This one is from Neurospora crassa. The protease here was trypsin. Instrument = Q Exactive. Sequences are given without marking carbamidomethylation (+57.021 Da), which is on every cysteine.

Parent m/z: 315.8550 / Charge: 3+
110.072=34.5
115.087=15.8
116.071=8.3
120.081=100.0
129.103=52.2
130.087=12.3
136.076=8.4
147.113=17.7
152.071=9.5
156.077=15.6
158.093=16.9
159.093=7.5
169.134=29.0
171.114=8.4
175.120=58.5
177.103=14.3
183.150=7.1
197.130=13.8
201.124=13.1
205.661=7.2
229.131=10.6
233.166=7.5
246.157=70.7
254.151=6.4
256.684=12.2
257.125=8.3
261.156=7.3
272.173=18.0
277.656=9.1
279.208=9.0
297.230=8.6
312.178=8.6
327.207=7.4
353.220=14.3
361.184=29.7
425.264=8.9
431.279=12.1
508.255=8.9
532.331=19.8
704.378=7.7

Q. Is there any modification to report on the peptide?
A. Negative.

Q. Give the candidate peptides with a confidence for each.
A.
  LKPVFDAR - confident, 99%

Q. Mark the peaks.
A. y1 (175.120), y2 (246.157), y3 (361.184), y4 (508.255), y6 (704.378), y1-NH3 (158.093), y2-NH3 (229.131), int PV-CO (169.134), int PV (197.130), imm F (120.081)

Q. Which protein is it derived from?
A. Vacuolar transporter chaperone complex subunit 4 (NCU08110, Q7SCX0), residues 145 to 152.

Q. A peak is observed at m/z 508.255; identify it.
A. At m/z 508.255: y4, corresponding to the last 4 residues (FDAR), charge 1+.

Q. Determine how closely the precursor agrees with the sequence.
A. Using the theoretical m/z of 315.8554, one obtains an error of -1.2 ppm.